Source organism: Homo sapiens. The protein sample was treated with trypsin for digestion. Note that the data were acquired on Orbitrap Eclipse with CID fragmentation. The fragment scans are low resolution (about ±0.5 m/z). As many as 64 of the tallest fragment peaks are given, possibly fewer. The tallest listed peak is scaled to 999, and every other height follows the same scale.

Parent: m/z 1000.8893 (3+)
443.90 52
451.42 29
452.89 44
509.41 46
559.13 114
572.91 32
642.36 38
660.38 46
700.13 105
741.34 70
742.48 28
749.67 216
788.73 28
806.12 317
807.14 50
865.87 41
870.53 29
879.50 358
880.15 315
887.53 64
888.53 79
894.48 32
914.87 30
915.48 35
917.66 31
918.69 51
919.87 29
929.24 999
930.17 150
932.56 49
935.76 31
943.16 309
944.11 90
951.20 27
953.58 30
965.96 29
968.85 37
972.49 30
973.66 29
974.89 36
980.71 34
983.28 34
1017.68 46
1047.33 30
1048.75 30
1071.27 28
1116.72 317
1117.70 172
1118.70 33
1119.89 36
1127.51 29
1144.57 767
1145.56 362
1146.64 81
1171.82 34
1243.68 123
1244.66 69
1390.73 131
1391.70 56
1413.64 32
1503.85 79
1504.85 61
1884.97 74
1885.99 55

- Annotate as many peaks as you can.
  660.38  y6
932.56  y9
1144.57  y11
572.91  y11 2+
1243.68  y12
1390.73  y13
1503.85  y14
894.48  y17 2+
1884.97  y18
943.16  y18 2+
452.89  b5 2+
1017.68  b6
509.41  b6 2+
1116.72  b7
559.13  b7 2+
700.13  b10 2+
749.67  b11 2+
806.12  b12 2+
879.50  b13 2+
929.24  b14 2+
642.36  y6-H2O
915.48  y9-NH3
870.53  b13-H2O 2+
1117.70  b7 isotope
1145.56  y11 isotope
1244.66  y12 isotope
1391.70  y13 isotope
1504.85  y14 isotope
1885.99  y18 isotope

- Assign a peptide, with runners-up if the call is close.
  [TMTpro]-LFTHTIVPGQVLFVPDANSPSSTLR, probability 0.99